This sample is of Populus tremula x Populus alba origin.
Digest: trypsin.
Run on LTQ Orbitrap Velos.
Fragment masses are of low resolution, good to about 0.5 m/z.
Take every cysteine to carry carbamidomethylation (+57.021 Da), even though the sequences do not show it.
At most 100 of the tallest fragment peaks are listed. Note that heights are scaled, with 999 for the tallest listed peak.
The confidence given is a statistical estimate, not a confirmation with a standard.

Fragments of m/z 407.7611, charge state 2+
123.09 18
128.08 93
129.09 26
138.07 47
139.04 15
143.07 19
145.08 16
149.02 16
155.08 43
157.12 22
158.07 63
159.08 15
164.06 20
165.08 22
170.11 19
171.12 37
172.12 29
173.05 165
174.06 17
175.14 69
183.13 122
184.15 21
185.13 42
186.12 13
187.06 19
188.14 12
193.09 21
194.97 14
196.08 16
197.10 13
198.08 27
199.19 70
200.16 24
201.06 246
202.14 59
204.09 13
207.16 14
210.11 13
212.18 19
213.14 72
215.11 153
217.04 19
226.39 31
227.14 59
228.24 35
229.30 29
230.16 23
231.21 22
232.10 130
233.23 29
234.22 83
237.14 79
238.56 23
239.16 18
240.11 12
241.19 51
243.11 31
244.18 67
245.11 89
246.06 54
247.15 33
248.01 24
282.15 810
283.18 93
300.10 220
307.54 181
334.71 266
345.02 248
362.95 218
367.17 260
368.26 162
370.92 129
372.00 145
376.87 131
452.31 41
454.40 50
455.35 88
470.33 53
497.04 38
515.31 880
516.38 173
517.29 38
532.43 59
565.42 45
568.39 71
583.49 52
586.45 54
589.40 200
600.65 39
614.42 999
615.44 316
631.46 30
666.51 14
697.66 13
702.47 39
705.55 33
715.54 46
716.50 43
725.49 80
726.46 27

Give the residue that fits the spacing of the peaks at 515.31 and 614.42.
Gap 99.11: valine (V), residue mass 99.07.

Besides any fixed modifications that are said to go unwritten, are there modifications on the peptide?
None to report.

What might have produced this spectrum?
VTVLGLGR, 98%

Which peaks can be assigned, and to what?
* 614.42 = y6
* 515.31 = y5
* 282.15 = b3-18
* 615.44 = y6+i
* 201.06 = b2
* 300.10 = b3
* 516.38 = y5+i
* 173.05 = a2
* 215.11 = y2-17
* 232.10 = y2
* 183.13 = b2-18
* 175.14 = y1
* 158.07 = y1-17
* 470.33 = b5
* 565.42 = b6-18
* 452.31 = b5-18

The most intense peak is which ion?
m/z 614.42 is labelled y6, which refers to the last 6 residues (VLGLGR), charge 1+.

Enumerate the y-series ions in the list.
y1, y2, y5 and y6.

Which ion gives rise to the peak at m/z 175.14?
Ion y1 is the peak at m/z 175.14: the last residue (R), charge 1+.

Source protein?
alpha-D-xyloside xylohydrolase (D5086_0000252880, A0A4V6A466), residues 852 to 859; the same sequence is also encoded elsewhere (other genes: 1).